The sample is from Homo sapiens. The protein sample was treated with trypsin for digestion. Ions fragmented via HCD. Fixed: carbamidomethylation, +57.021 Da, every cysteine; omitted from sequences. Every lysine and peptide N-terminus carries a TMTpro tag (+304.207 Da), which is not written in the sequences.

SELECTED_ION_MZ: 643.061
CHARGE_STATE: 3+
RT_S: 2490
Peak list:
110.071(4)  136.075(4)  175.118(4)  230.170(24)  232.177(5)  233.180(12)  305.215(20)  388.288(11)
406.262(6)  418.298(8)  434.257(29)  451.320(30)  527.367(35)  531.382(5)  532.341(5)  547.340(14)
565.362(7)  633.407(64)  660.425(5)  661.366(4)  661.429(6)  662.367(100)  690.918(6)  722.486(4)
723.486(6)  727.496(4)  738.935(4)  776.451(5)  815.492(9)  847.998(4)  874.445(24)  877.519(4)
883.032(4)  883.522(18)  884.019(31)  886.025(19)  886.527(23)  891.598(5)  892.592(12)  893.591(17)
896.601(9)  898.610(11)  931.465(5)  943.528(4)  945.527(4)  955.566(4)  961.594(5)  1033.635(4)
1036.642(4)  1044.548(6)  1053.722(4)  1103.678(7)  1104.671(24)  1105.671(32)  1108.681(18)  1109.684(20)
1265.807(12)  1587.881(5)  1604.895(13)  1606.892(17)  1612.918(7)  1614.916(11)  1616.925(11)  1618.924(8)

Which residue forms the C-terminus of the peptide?
K, lysine.

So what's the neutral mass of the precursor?
With 1.00728 as the proton mass, (m/z − 1.00728) × 3 = 1926.161 Da.

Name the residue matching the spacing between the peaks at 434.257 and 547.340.
Between the peaks lies a gap of 113.083, matching leucine or isoleucine (L/I), for which the residue mass is 113.084.

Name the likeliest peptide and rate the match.
  ELDPDGLKK - 99%

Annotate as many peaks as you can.
451.320 is y1; 1053.722 is y4; 527.367 is y4(2+); 1265.807 is y6; 633.407 is y6(2+); 690.918 is y7(2+); 434.257 is b1; 547.340 is b2; 662.367 is b3; 874.445 is b5; 931.465 is b6; 1044.548 is b7; 738.935 is b8(2+); 406.262 is a1; 815.492 is int(PDGLK); 305.215 is whole tag